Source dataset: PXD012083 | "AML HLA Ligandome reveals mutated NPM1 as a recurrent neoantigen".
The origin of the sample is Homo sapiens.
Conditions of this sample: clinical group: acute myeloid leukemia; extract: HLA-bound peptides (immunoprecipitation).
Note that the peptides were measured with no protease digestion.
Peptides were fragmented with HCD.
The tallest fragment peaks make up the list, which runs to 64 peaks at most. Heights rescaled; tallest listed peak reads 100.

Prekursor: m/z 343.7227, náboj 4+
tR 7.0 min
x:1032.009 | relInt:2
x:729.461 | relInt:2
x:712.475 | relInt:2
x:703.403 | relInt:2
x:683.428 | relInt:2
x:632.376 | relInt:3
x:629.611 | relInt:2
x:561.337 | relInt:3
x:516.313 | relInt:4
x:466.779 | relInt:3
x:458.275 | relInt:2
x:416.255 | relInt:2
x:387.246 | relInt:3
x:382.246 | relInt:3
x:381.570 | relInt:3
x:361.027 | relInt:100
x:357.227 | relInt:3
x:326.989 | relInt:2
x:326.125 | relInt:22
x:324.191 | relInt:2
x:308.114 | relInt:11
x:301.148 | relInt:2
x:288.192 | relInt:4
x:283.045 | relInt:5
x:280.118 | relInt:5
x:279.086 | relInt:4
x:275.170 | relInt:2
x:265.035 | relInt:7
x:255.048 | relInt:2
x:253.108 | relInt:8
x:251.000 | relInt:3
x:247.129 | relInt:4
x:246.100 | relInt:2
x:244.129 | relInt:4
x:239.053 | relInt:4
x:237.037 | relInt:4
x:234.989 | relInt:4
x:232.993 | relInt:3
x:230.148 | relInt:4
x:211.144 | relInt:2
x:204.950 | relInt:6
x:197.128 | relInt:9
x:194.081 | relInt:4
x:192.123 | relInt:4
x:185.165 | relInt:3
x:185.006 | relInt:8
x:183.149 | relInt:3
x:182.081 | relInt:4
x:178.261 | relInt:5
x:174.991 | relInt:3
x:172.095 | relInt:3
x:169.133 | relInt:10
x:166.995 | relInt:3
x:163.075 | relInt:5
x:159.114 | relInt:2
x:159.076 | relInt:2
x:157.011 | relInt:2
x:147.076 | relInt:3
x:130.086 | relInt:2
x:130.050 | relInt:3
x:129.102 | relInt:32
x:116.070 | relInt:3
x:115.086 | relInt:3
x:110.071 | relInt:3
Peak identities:
130.050	y(1)-NH3
147.076	y(1)
185.165	a(2)
275.170	y(2)
387.246	y(11)^3+
416.255	y(8)^2+
466.779	y(9)^2+
516.313	y(10)^2+
561.337	y(5)
632.376	y(6)
703.403	y(7)
Plausible peptides:
* VLKVTKAAGTKKQ (90%)
Modified residues: none | Calculated mass: 1370.8609 Da | Precursor error: +0.6 ppm | Intensity explained: 9% | Cleavages seen: 9 of 12 | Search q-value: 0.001 | From protein: Small ribosomal subunit protein uS17 (RPS11, P62280) | Stretches of unproven order: V1-L2, G9-K11